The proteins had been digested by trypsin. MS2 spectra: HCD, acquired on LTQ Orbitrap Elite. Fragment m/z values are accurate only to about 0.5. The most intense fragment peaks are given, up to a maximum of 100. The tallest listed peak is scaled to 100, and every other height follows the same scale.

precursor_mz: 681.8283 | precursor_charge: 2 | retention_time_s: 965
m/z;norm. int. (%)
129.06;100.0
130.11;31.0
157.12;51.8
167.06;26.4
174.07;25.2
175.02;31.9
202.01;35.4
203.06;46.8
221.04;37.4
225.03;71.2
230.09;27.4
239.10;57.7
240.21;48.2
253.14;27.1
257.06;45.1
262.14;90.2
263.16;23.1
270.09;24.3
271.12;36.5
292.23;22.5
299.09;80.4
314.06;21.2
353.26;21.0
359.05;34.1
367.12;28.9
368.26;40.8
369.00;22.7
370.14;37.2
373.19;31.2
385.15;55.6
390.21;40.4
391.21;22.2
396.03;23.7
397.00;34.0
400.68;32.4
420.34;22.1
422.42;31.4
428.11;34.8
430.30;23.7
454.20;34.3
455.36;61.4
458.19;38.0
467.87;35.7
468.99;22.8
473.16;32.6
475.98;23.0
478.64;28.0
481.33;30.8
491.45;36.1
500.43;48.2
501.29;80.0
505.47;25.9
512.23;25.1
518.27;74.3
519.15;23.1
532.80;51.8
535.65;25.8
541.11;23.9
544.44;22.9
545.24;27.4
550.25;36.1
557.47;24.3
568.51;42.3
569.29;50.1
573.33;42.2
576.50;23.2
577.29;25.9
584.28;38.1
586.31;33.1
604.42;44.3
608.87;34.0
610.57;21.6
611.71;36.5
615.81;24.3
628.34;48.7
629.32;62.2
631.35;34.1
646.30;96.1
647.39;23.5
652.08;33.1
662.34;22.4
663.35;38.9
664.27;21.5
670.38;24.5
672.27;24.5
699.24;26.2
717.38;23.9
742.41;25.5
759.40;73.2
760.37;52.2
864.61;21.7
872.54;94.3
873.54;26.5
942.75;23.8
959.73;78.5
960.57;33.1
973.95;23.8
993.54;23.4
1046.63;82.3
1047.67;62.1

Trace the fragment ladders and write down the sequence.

The precursor at m/z 681.8283, charge 2+, has a neutral mass of 1361.642 Da.

Take water plus a proton (19.018) as the start and read the y series from the C-terminus:
y2 262.14: +243.12 = perhaps D + K/Q, or E + N, or G + W, or R + S (order unknown)
y3 390.21: +128.07 = K/Q
y4 518.27: +128.06 = K/Q
y5 646.30: +128.03 = K/Q
y6 759.40: +113.10 = L/I
y7 872.54: +113.14 = L/I
y9 1046.63: +174.09 = perhaps A + C, or S + S (order unknown)
Remainder from the last y ion to MH+: 316.02 = a gap of unknown composition

The b ladder begins at 1.007 (a proton) and is read from the N-terminus:
b2 203.06: +202.05 = perhaps A + M, or C + V, or D + S, or T + T (order unknown)
b? 717.38: +514.32 = a gap of unknown composition

b 203.06 plus y 1046.63 differs from the neutral mass plus two protons by 113.97 = N

Together the steps give [202.05 Da]N[174.09 Da]LL(K/Q)(K/Q)(K/Q)[243.12 Da], with each open stretch written as its mass. Mass does not tell L from I, so L stands for either.

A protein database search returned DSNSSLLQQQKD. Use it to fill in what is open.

202.05 Da is DS, whose residues add up to 202.059.
174.09 Da is SS, whose residues add up to 174.064.
243.12 Da is KD, whose residues add up to 243.122.
Whole peptide: calculated 1361.642 Da, measured 1361.642.

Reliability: very strong, 99%
Matched peaks: 262.14 y2 | 390.21 y3 | 518.27 y4 | 646.30 y5 | 759.40 y6 | 872.54 y7 | 1046.63 y9 | 203.06 b2 | 717.38 b7 | 742.41 y6-NH3 | 299.09 b3-H2O | 473.16 b5-H2O | 699.24 b7-H2O | 175.02 a2 | 519.15 y4 iso1 | 647.39 y5 iso1 | 873.54 y7 iso1 | 1047.67 y9 iso1